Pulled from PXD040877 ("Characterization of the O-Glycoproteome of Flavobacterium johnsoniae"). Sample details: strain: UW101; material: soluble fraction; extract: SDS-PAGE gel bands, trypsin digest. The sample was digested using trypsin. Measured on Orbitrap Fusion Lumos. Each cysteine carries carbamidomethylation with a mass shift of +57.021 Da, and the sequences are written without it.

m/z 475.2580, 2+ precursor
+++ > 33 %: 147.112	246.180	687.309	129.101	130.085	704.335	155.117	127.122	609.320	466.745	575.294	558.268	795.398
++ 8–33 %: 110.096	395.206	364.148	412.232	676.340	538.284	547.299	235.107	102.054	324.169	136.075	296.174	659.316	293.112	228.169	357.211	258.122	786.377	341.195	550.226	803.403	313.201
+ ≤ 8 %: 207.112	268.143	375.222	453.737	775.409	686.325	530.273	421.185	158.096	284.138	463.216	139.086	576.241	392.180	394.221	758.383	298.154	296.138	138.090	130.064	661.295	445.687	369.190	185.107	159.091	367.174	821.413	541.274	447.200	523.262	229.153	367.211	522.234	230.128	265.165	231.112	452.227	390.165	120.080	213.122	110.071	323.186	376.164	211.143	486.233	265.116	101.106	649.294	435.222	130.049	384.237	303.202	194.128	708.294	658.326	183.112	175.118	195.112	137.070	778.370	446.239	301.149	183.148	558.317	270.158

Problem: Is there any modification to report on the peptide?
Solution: Yes. On the peptide: an acetaldehyde adduct on the N-terminus.

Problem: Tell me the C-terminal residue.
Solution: Lysine, written K.

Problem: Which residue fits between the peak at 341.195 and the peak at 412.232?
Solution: The step is 71.037; alanine (A) has residue mass 71.037 and matches it.

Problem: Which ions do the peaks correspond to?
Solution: 147.112: y1+, 246.180: y2+, 375.222: y3+, 538.284: y4+, 609.320: y5+, 795.398: y6+, 155.117: b1+, 341.195: b2+, 412.232: b3+, 575.294: b4+, 704.335: b5+, 803.403: b6+, 129.101: y1-H2O+, 130.085: y1-NH3+, 228.169: y2-H2O+, 229.153: y2-NH3+, 357.211: y3-H2O+, 778.370: y6-NH3+, 323.186: b2-H2O+, 324.169: b2-NH3+, 394.221: b3-H2O+, 395.206: b3-NH3+, 558.268: b4-NH3+, 686.325: b5-H2O+, 687.309: b5-NH3+, 786.377: b6-NH3+, 127.122: a1+, 313.201: a2+, 384.237: a3+, 547.299: a4+, 676.340: a5+, 775.409: a6+, 466.745: prec-NH3++, 207.112: int(AY-CO), 230.128: int(WA-CO), 235.107: int(AY), 258.122: int(WA), 265.116: int(YE-CO), 293.112: int(YE), 364.148: int(AYE), 392.180: int(YEV), 421.185: int(WAY), 463.216: int(AYEV), 550.226: int(WAYE), 101.106: immonium K, 102.054: immonium E, 136.075: immonium Y, 159.091: immonium W

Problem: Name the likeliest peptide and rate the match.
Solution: [Delta:H(2)C(2)]-KWAYEVK (prob. 0.90)

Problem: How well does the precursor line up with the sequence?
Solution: We calculate m/z 475.2607, so the error is -5.7 ppm.

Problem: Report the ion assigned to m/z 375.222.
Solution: What appears at m/z 375.222 is y3+, namely the last 3 residues (EVK), charge 1+.

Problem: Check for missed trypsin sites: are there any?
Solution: 1 missed: after K1.